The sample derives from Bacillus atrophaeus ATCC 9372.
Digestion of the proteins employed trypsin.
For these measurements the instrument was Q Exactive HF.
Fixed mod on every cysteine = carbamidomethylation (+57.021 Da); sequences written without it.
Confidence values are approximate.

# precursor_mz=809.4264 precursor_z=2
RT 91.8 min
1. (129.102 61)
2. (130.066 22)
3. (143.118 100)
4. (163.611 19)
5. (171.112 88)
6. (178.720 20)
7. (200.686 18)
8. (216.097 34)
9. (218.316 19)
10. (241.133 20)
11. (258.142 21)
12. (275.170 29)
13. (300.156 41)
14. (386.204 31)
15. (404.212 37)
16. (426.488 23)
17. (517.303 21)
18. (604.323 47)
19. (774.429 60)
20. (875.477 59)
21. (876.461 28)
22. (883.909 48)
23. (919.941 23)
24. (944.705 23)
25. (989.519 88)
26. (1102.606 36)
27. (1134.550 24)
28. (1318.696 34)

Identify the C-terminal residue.
The residue is lysine (K).

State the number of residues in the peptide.
15 residues in total.

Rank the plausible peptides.
#1 GLETDLNTGLSIEQK (confidence 90%)

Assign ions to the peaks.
{"129.102": "y_1-H2O+", "143.118": "a_2+", "171.112": "b_2+", "216.097": "internal-NT", "258.142": "y_2-NH3+", "275.170": "y_2+", "300.156": "b_3+", "386.204": "y_3-H2O+", "404.212": "y_3+", "517.303": "y_4+", "604.323": "y_5+", "774.429": "y_7+", "875.477": "y_8+", "989.519": "y_9+", "1102.606": "y_10+", "1318.696": "y_12+"}

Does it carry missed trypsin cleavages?
None were missed.